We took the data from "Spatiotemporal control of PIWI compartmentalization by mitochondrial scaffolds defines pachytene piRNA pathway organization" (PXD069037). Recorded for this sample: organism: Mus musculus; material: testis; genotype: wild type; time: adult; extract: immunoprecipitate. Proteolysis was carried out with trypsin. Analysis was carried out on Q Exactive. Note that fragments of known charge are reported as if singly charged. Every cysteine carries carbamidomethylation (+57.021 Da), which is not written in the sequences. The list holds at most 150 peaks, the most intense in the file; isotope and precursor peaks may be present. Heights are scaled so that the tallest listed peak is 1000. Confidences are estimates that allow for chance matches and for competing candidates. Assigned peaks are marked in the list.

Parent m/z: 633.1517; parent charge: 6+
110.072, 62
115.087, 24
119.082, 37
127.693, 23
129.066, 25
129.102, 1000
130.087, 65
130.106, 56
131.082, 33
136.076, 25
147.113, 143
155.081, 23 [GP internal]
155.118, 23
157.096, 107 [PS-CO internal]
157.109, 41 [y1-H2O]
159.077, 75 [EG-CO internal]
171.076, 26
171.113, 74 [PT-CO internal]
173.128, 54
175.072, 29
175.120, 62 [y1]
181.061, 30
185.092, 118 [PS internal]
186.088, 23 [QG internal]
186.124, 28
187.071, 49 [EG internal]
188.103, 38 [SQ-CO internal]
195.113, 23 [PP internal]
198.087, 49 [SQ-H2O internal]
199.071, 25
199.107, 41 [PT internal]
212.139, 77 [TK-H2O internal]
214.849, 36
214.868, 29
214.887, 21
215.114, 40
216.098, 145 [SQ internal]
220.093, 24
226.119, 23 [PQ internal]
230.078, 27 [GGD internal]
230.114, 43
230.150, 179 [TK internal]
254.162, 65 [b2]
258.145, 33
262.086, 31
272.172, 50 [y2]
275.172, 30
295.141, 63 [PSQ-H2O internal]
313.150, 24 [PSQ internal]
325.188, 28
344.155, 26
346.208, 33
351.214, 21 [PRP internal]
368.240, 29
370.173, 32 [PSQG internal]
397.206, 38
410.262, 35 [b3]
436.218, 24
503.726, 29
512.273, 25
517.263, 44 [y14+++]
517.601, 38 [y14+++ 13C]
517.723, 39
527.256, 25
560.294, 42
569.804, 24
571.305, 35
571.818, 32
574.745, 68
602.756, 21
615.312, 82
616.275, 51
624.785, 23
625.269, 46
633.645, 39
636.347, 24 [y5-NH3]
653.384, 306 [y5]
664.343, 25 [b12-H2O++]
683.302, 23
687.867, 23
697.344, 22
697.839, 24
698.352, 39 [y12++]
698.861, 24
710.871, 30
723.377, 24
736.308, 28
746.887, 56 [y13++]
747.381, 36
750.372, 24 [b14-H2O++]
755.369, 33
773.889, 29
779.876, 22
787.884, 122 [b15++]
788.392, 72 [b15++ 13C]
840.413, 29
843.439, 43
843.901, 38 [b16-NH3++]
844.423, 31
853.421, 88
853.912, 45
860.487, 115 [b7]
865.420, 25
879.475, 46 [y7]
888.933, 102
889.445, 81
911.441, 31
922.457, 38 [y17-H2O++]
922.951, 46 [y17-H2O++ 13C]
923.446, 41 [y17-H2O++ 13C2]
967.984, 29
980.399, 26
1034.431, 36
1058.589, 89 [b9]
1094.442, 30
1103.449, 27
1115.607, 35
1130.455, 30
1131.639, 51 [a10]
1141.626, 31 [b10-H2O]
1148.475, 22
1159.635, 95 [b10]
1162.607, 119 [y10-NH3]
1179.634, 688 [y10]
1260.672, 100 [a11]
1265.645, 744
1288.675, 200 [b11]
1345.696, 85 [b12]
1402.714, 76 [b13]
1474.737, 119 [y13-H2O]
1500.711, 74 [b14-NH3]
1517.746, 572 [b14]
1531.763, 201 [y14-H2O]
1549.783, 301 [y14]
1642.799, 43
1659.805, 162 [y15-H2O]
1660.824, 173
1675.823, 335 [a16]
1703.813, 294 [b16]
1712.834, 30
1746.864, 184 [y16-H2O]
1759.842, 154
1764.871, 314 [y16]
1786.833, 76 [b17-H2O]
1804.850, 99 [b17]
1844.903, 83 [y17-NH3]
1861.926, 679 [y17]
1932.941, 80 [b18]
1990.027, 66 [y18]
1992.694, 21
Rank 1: RPRPPQQPTTEGGDGETKPSQGPTDGSRPEPQRPR (0.99)
Calculated monoisotopic mass: 3792.8640 Da | Precursor error: +0.7 ppm | Matched intensity: 61% | Backbone bonds with an ion: 22 of 34 | Precursor neutral mass: 3792.867 Da | Order taken from the database: R1-P2, P4-Q7, P8-T9, S20-Q21, T24-D25, G26-R28, P29-E30, P31-R33